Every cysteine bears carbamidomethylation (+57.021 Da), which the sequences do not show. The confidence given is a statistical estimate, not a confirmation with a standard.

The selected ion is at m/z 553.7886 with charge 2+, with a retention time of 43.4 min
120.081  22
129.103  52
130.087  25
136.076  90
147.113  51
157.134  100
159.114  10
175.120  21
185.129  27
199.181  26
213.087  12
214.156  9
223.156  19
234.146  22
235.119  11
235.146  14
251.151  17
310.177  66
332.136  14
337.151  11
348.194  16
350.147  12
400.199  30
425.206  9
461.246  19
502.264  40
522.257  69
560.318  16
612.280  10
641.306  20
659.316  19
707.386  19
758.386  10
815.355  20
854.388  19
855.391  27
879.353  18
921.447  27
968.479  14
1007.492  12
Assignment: AIYVHPDYK with an M+1 precursor (90%)
Modified residues: none; Calculated monoisotopic mass: 1104.5604 Da; Intensity explained: 62%; Bond coverage: 7 of 8; Residues whose order the peaks leave open: A1-I2
Peaks accounted for: 157.13 -> a2, 136.08 -> Y immonium, 522.26 -> y4, 310.18 -> y2, 129.10 -> y1-H2O, 147.11 -> y1, 400.20 -> internal YVH, 921.45 -> y7, 185.13 -> b2, 130.09 -> y1-NH3, 641.31 -> y5-H2O, 659.32 -> y5, 348.19 -> b3, 350.15 -> internal HPD, 213.09 -> internal PD, 235.12 -> internal HP, 758.39 -> y6, 425.21 -> y3
Probably mixed in: VGNEFVTQGR (2+, m/z 553.78): 175.12 -> y1, 461.25 -> y4, 560.32 -> y5, 707.39 -> y6, 1007.49 -> y9

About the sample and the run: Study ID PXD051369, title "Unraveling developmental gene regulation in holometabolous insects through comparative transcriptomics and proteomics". Organism of origin: Bombyx mori. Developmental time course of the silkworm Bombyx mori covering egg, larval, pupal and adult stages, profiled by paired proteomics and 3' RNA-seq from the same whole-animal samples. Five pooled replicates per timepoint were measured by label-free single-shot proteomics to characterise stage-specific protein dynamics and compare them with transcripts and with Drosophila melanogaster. Sample details: material: whole animal; time: pupa, day 3 post-pupation; stage: pupa. Proteins were digested with trypsin. The mass spectrometer used was Orbitrap Exploris 480, with HCD as the fragmentation method.